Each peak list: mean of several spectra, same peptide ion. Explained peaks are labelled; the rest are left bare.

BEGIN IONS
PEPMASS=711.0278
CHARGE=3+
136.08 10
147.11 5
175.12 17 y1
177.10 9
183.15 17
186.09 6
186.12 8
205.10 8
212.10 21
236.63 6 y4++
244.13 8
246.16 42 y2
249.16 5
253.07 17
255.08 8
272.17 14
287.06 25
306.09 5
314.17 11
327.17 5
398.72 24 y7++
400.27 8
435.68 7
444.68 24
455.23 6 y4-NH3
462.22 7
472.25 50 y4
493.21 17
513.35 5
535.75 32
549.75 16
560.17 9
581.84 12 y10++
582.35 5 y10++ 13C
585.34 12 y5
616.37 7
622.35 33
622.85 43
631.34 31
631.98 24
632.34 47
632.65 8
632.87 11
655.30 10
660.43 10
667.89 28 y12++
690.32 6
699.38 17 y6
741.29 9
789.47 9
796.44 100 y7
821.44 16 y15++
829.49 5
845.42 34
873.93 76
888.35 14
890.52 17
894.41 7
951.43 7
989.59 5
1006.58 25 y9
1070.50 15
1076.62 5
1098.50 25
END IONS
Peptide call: WM[Oxidation]RFGCATRPIPNLPEAR, 85% / W[Oxidation]MRFGCATRPIPNLPEAR, 15%
Too few site-determining ions to place the modification firmly.
Bonds covered: 10 of 17
Protein: Ribonuclease I (rna, P21338)
Species: Escherichia coli
Residues the ladder does not order: W1-R3, F4-C6, A7-T8, P10-I11, P15-E16

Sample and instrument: The sample originates from Escherichia coli. Ions fragmented via HCD.